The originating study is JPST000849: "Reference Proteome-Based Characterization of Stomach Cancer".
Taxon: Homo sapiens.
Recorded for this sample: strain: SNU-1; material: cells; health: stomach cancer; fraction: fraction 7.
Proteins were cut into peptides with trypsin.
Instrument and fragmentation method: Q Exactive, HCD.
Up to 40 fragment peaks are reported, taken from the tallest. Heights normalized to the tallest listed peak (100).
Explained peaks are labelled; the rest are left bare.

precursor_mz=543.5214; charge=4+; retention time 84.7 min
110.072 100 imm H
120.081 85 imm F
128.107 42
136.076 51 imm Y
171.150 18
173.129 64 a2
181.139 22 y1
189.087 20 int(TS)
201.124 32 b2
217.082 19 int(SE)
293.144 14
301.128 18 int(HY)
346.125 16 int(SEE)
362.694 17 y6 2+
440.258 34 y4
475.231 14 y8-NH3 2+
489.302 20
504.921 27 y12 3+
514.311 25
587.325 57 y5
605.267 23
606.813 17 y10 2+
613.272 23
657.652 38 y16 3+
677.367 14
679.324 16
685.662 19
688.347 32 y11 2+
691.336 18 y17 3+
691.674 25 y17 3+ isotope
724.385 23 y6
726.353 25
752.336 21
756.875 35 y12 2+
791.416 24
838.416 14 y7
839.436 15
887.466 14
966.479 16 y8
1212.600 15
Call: VTSEELHYFVQNHFTSAR(+6) [99%]
Mass error: +1.2 ppm
Bond coverage: 11 of 17
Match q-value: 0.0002
Source protein: Cytochrome b-c1 complex subunit 2, mitochondrial (UQCRC2, P22695)
Species: Homo sapiens